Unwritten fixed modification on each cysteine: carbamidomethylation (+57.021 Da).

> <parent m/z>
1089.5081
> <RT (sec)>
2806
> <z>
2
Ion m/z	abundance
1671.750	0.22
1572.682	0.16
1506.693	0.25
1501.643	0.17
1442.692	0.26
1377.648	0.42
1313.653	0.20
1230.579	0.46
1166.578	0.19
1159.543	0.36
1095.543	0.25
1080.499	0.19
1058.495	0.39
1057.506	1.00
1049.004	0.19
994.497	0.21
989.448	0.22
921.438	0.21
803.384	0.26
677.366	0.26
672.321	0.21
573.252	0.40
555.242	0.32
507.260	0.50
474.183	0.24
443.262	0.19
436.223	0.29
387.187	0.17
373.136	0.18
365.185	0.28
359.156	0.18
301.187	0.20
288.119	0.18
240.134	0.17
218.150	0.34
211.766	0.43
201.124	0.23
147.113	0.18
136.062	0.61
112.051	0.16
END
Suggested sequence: VTGEADVEFATHEDAVAAM(+15.99)AK
Confidence: medium, 80%
Runners-up: VTGEADVEFATHEDAVAAMSK (very low, 15%)
Precursor neutral mass: 2177.002 Da
Assignments (first sequence):
m/z 147.113: y1
m/z 201.124: b2
m/z 218.150: y2
m/z 240.134: b3-H2O
m/z 288.119: int TGE
m/z 301.187: y3-CH4SO
m/z 359.156: int TGEA
m/z 365.185: y3
m/z 373.136: int GEAD
m/z 387.187: b4
m/z 436.223: y4
m/z 443.262: y5-CH4SO
m/z 507.260: y5
m/z 555.242: b6-H2O
m/z 573.252: b6
m/z 672.321: b7
m/z 677.366: y7
m/z 803.384: y15 2+
m/z 921.438: y9
m/z 989.448: y19 2+
m/z 994.497: y10-CH4SO
m/z 1057.506: p-CH4SO 2+
m/z 1058.495: y10
m/z 1080.499: p-H2O 2+
m/z 1095.543: y11-CH4SO
m/z 1159.543: y11
m/z 1166.578: y12-CH4SO
m/z 1230.579: y12
m/z 1313.653: y13-CH4SO
m/z 1377.648: y13
m/z 1442.692: y14-CH4SO
m/z 1501.643: b14
m/z 1506.693: y14
m/z 1572.682: b15
m/z 1671.750: b16

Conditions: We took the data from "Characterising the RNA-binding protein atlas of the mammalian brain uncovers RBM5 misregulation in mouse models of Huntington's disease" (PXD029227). organism=Mus musculus. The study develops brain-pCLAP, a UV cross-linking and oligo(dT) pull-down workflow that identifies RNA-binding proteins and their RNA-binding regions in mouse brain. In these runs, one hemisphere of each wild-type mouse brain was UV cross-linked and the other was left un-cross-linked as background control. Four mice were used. Experimental condition: material: brain hemisphere dissociated cells; genotype: wild type (R6/2 littermate); treatment: UV cross-linked (254 nm); extract: oligo(dT) pull-down of RNA-bound peptides; method: Q Exactive HF, C18 nanoLC, DDA. Digestion protease: trypsin. Note that fragmentation was by HCD.